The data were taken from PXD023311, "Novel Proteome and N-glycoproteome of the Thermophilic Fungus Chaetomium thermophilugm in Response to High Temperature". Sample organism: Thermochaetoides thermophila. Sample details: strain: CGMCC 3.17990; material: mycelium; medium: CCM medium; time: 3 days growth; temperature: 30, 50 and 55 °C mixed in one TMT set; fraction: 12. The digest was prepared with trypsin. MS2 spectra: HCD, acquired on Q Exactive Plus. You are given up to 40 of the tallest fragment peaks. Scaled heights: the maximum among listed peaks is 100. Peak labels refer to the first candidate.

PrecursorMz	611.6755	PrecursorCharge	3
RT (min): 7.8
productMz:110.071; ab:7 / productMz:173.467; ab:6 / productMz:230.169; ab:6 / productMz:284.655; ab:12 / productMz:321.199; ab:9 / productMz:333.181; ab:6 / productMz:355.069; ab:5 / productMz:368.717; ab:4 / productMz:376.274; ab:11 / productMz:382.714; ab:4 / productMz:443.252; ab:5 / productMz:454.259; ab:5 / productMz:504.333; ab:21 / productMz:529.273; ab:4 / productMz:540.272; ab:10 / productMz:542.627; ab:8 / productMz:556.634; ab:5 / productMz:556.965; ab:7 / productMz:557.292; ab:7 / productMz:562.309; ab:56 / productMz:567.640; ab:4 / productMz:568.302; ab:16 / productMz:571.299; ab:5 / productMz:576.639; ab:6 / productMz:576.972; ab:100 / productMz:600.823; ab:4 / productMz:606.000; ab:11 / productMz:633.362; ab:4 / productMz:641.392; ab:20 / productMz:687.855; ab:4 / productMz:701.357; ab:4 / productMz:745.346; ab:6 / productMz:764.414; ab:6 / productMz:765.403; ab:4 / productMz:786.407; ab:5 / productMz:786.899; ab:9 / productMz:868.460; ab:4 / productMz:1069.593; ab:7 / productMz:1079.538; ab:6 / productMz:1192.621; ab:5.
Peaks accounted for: imm H = 110.07, whole tag = 230.17, b3 2+ = 284.66, y3 2+ = 321.20, b4 2+ = 333.18, y1 = 376.27, b5 2+ = 382.71, b2 = 454.26, y2 = 504.33, b8 2+ = 540.27, b3 = 568.30, precursor-NH3 3+ = 606.00, y9 2+ = 633.36, y3 = 641.39, y7 = 1069.59, b8 = 1079.54, b9 = 1192.62
Best hit: [TMT6plex]-SHNPVSNNLHQK[TMT6plex]
Reliability: 99%
Molecular formula: C73[13C]8H131N23[15N]2O23
Calculated mass: 1832.0059 Da
Bonds covered: 8 of 11
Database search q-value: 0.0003
Species: Chaetomium thermophilum
Residues the ladder does not order: S1-H2, S6-N8